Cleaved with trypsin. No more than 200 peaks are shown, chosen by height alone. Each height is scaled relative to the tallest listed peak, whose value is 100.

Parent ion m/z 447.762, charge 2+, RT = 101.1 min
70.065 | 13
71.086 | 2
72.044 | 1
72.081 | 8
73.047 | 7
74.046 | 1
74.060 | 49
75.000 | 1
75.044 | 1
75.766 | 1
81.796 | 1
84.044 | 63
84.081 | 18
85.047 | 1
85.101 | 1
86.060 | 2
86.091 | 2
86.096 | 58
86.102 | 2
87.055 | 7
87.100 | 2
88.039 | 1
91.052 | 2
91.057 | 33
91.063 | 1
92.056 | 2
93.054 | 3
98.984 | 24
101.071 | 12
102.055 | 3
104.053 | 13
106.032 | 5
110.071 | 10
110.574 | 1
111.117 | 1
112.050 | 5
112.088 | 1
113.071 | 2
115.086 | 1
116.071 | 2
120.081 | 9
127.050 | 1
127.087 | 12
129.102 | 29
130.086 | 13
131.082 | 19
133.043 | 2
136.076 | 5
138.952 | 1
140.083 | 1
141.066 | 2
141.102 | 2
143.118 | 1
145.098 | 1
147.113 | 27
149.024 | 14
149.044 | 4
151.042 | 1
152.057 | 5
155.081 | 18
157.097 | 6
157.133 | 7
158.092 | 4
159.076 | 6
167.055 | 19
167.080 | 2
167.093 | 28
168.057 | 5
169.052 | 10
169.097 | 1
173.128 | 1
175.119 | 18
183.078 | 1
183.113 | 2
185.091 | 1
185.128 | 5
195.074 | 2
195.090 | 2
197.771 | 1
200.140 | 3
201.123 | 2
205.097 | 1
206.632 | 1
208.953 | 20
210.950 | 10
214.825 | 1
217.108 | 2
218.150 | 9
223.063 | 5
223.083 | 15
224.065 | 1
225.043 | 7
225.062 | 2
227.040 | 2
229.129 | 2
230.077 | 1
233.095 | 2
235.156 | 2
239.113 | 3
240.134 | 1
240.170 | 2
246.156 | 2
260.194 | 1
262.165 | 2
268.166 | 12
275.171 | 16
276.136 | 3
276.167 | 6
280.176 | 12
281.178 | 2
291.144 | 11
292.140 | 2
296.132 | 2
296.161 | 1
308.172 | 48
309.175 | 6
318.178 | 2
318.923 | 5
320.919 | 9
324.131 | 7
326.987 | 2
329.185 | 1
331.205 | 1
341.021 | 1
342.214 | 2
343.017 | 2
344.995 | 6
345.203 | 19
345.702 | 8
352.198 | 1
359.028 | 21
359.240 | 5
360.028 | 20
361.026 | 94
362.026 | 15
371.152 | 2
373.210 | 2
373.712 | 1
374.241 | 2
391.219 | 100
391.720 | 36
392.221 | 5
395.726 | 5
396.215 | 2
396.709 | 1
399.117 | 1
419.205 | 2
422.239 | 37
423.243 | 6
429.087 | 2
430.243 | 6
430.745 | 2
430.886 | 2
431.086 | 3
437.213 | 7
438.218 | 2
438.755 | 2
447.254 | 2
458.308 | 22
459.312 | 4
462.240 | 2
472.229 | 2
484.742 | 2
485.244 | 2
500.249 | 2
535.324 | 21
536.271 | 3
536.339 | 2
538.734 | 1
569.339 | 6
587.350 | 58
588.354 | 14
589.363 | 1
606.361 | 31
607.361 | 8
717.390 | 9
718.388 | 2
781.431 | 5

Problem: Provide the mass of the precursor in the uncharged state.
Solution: Applying (m/z − 1.00728) × 2 yields 893.509 Da.

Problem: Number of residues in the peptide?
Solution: A total of 7 residues.

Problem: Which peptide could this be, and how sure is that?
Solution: {"LH(+57.02)EVLAR": 0.90}

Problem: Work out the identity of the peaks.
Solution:
72.081  immonium V
84.044  immonium E-18
85.047  immonium E-18 iso1
86.096  immonium L/I
87.100  immonium L/I iso1
102.055  immonium E
110.071  immonium H
112.088  immonium R-17
158.092  y1-17
175.119  y1
229.129  y2-17
246.156  y2
280.176  a2
281.178  a2 iso1
308.172  b2
309.175  b2 iso1
342.214  y3-17
359.240  y3
391.219  y6^2
391.720  y6^2 iso1
392.221  y6^2 iso2
419.205  b3-18
437.213  b3
438.218  b3 iso1
438.755  prec-18^2
458.308  y4
459.312  y4 iso1
569.339  y5-18
587.350  y5
588.354  y5 iso1
589.363  y5 iso2
781.431  y6